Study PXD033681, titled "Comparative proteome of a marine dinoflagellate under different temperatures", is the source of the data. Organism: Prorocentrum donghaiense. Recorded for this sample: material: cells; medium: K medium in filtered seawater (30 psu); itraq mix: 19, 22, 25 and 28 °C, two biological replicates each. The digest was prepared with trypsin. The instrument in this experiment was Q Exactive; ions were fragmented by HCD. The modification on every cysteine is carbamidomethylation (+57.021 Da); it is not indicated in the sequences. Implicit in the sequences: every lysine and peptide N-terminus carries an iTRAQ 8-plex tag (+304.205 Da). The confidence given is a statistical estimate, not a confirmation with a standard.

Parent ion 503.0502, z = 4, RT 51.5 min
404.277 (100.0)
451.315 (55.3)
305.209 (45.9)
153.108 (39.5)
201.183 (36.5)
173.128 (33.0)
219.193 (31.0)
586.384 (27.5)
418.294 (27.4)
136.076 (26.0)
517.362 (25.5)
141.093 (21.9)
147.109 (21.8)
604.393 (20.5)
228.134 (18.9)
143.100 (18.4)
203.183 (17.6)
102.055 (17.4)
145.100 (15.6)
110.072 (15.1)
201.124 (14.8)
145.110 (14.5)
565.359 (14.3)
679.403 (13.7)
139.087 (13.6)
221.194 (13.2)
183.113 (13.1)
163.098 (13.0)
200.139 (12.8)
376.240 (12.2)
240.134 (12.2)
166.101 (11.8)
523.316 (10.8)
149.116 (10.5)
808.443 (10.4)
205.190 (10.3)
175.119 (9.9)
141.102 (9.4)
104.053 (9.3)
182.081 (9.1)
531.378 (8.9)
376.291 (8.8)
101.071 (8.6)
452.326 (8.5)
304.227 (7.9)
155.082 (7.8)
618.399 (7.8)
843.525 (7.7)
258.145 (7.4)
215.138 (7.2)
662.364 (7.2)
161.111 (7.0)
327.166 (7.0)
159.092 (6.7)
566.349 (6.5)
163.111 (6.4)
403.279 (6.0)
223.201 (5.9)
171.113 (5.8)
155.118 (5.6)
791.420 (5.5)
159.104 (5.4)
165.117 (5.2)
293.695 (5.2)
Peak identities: immonium E (102.055); int SLG-H2O (240.134); int SLG (258.145); whole tag (305.209); b(1) (404.277); y(1) (451.315); b(2) (517.362); y(2) (565.359); b(3)-H2O (586.384); b(3) (604.393); y(3) (679.403); y(4)-NH3 (791.420); y(4) (808.443); b(6)-H2O (843.525)
Best hit: VISLGSINLENNK - 0.99
Modified residues: only the fixed ones
Formula: C74[13C]14H153N23[15N]2O27
Cleavages seen: 7 of 12
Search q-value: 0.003
Protein match: L-dopachrome isomerase (PCOR1329_LOCUS14754, A0ABN9QTC8)